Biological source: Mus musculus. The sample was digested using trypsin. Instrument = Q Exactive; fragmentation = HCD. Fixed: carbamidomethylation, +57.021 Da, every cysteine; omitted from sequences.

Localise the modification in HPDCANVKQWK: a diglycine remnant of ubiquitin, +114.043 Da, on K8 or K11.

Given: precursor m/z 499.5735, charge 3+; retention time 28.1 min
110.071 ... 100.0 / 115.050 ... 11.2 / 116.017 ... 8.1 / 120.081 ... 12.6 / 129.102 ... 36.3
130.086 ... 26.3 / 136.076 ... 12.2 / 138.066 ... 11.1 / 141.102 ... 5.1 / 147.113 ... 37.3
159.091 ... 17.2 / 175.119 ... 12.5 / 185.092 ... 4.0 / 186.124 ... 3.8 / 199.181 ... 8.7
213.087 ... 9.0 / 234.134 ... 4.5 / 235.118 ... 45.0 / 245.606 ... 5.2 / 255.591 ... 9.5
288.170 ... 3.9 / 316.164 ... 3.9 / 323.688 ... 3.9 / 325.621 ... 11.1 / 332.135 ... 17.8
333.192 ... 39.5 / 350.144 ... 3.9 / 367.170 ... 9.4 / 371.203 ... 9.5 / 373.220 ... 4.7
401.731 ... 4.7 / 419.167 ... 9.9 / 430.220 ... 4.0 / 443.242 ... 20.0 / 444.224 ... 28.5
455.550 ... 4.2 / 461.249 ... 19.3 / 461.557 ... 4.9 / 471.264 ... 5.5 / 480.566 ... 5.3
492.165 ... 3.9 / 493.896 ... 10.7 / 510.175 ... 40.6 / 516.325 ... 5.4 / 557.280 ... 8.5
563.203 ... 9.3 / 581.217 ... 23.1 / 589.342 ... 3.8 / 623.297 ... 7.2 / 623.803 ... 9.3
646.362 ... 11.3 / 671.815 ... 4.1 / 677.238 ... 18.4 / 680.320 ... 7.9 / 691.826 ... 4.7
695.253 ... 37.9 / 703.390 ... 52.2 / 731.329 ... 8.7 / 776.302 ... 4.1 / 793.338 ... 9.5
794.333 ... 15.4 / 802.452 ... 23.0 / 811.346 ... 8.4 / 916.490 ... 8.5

Localization to K8 is in line with y1 at 147.113, y2 at 333.192 and y3 at 461.249; localization to K11 is not. It is on K8, making the peptide HPDCANVK[GG]QWK.

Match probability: 99%
Assignments:
- 110.07: H immonium
- 129.10: y1-H2O
- 130.09: y1-NH3
- 147.11: y1
- 159.09: W immonium
- 185.09: internal PD-CO
- 213.09: internal PD
- 235.12: b2
- 255.59: b4++
- 316.16: y2-NH3
- 332.14: b3-H2O
- 333.19: y2
- 350.14: b3
- 371.20: internal K[GG]Q
- 401.73: y5++
- 444.22: y3-NH3
- 461.25: y3
- 492.17: b4-H2O
- 493.90: precursor-NH3+++
- 510.18: b4
- 557.28: internal K[GG]QW
- 563.20: b5-H2O
- 581.22: b5
- 623.30: y9-NH3++
- 623.80: y9-NH3++ 13C
- 671.82: y10-NH3++
- 677.24: b6-H2O
- 680.32: y10++
- 695.25: b6
- 703.39: y4
- 776.30: b7-H2O
- 794.33: b7
- 802.45: y5
- 916.49: y6